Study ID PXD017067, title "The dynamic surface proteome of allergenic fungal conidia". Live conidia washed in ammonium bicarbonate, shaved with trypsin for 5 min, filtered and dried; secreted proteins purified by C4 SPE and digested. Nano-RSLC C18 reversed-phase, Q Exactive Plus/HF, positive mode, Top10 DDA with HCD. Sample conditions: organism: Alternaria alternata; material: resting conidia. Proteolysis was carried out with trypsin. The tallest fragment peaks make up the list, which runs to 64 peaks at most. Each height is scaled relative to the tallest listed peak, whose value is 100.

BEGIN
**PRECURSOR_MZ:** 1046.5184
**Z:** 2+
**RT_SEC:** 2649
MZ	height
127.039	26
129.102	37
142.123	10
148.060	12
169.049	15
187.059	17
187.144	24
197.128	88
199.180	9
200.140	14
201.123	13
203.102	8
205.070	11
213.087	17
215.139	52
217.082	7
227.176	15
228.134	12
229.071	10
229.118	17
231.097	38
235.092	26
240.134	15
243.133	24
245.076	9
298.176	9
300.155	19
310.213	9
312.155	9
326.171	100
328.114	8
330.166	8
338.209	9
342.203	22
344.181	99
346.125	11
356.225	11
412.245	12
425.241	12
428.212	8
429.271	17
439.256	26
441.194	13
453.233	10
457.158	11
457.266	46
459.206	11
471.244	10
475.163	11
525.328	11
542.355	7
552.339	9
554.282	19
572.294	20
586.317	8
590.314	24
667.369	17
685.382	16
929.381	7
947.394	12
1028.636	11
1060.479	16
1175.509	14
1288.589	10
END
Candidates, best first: {"LTELLDLTEDETEKNISE": "90%"}
Mass error: +5.5 ppm
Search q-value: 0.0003
Precursor neutral mass: 2091.022 Da
Peptide ends: one end was not made by the enzyme
Order not shown by the fragments: L1-T2, L5-D6, L7-E13, K14-I16
Ions assigned:
326.171: b(3)-18
344.181: b(3)
197.128: b(2)-18
215.139: b(2)
457.266: b(4)
231.097: internal TE
235.092: y(2)
439.256: b(4)-18
243.133: internal EL
187.144: a(2)
590.314: y(5)
342.203: internal LLD
429.271: a(4)
229.118: internal LD
213.087: internal TE-18
667.369: b(6)-18
685.382: b(6)
227.176: internal LL
1175.509: y(10)-18
200.140: internal NI-28
201.123: internal IS
148.060: y(1)
228.134: internal NI
459.206: internal DLTE
346.125: internal TED
471.244: internal ELLD
199.180: internal LL-28
552.339: b(5)-18
245.076: internal ED
330.166: y(3)-18
328.114: internal TED-18
203.102: internal TE-28
217.082: y(2)-18